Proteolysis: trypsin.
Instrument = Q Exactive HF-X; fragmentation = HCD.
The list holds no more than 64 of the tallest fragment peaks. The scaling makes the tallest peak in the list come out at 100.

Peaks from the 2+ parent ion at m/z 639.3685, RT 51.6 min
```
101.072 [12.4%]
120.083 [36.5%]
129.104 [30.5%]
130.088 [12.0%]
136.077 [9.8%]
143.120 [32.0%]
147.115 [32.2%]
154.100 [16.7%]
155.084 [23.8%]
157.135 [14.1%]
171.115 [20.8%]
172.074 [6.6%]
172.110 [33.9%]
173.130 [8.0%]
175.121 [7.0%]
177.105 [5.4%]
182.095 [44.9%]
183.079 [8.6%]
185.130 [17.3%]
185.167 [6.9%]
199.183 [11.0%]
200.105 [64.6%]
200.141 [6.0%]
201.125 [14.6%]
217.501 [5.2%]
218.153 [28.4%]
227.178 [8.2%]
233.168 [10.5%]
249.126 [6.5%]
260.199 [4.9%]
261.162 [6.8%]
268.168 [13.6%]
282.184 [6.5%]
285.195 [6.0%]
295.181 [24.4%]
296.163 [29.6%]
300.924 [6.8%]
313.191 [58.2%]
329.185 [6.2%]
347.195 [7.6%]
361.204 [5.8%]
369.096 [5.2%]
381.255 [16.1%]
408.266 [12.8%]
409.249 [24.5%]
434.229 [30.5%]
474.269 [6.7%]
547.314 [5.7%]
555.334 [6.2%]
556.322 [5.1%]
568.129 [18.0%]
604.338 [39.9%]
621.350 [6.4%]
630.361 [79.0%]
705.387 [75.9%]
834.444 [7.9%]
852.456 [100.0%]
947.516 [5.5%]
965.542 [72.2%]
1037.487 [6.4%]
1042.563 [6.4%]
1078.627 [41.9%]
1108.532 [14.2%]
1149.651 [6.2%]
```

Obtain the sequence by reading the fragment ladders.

Precursor m/z 639.3685 at 2+ works out to 1276.722 Da neutral mass.

y series, read from the C-terminus, starting from water plus a proton (19.018):
y1 147.115: +128.097 = K
y2 218.153: +71.038 = A
y3 347.195: +129.042 = E
y4 434.229: +87.034 = S
y5 547.314: +113.085 = L/I
y6 604.338: +57.024 = G
y7 705.387: +101.049 = T
y8 852.456: +147.069 = F
y9 965.542: +113.086 = L/I
y10 1078.627: +113.085 = L/I
MH+ - last y ion: 199.10 = tentatively A + Q, order unknown

b fragments, read from the N-terminus, starting with one proton (1.007):
b2 200.105: +199.098 = tentatively A + Q, order unknown
b3 313.191: +113.086 = L/I

The steps fix (199.098 Da)LLFTGLSEAK, where a mass stands for residues that they leave open. Any L could be I.

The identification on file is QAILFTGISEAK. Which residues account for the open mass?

Gap 199.098 -> QA (199.096)
Its calculated mass is 1276.703 Da, and the precursor gives 1276.722.

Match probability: 99%
Marked peaks:
147.115	y1 +K
218.153	y2 +A
347.195	y3 +E
434.229	y4 +S
547.314	y5 +I
604.338	y6 +G
705.387	y7 +T
852.456	y8 +F
965.542	y9 +L
1078.627	y10 +I
200.105	b2 +QA
313.191	b3 +I
129.104	y1-H2O
130.088	y1-NH3
200.141	y2-H2O
201.125	y2-NH3
329.185	y3-H2O
834.444	y8-H2O
474.269	y9-H2O^2
182.095	b2-H2O
183.079	b2-NH3
295.181	b3-H2O
296.163	b3-NH3
408.266	b4-H2O
409.249	b4-NH3
555.334	b5-H2O
556.322	b5-NH3
1042.563	b10-H2O
101.072	a1
172.110	a2
285.195	a3
630.361	prec-H2O^2
143.120	internal GI-CO
157.135	internal AI-CO
171.115	internal GI
185.130	internal AI
199.183	internal IL-CO
227.178	internal IL
233.168	internal LF-CO
249.126	internal FT
261.162	internal LF
120.083	F immonium